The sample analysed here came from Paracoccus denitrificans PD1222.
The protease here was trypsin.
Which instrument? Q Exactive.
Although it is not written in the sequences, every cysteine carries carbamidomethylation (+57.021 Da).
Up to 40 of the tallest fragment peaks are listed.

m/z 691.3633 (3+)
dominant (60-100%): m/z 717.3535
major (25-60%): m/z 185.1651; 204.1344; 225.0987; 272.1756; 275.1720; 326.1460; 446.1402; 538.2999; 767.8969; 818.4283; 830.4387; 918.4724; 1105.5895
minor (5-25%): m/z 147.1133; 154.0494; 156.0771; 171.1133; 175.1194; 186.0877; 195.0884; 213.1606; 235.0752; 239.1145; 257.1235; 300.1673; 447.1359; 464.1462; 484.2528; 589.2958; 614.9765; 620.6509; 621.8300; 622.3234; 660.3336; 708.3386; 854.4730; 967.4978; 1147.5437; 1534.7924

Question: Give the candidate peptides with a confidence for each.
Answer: IVSHTPIEVEHLGAAQDAGK 0.99

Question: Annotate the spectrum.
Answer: 147.11 [y1] | 171.11 [int LG] | 185.17 [a2] | 204.13 [y2] | 213.16 [b2] | 225.10 [int SH] | 239.11 [int HT] | 275.17 [y3] | 326.15 [int SHT] | 484.25 [y10++] | 538.30 [b5] | 589.30 [y6] | 620.65 [y18+++] | 621.83 [b11++] | 660.33 [y7] | 717.35 [y8] | 767.90 [y15++] | 818.43 [y16++] | 830.44 [y9] | 967.50 [y10] | 1105.59 [b10] | 1534.79 [y15]